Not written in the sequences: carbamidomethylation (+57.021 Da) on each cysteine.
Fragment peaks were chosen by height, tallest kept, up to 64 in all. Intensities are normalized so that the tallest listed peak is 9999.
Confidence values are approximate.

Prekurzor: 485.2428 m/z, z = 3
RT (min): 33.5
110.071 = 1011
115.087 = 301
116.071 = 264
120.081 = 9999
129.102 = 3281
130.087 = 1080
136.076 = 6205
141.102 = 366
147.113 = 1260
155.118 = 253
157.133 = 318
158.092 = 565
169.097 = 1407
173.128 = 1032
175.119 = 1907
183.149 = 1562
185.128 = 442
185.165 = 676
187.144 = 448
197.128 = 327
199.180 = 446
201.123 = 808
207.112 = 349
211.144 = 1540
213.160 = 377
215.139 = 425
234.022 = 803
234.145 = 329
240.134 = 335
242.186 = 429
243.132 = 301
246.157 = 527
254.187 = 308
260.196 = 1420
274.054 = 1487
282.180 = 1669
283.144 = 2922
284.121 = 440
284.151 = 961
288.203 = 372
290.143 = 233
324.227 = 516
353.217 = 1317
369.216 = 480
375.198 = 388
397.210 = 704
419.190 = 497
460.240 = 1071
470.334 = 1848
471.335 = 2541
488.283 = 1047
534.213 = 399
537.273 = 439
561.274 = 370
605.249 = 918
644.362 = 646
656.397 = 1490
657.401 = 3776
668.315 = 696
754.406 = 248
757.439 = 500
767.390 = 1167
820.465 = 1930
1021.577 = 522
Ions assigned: 175.119 is y1 +R, 246.157 is y2 +A, 375.198 is y3 +E, 488.283 is y4 +L, 1021.577 is y8, 158.092 is y1-NH3, 136.076 is Y immonium
Sequence: SDTEKEYILEAR
Confidence in the match: 90%
Alternative assignments: none
Modified residues: none
Monoisotopic mass: 1452.7096 Da
Error: -2.1 ppm
Matched intensity: 15%
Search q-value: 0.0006
Protein match: Fasciclin-3 isoform X1 (LOC724243, A0A7M7MS10)
Location: 325-336
Protein's organism: Apis mellifera
Stretches of unproven order: S1-E4, K5-I8

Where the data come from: Origin (species): Apis mellifera. Digestion enzyme: trypsin. Instrument for these spectra: Q Exactive.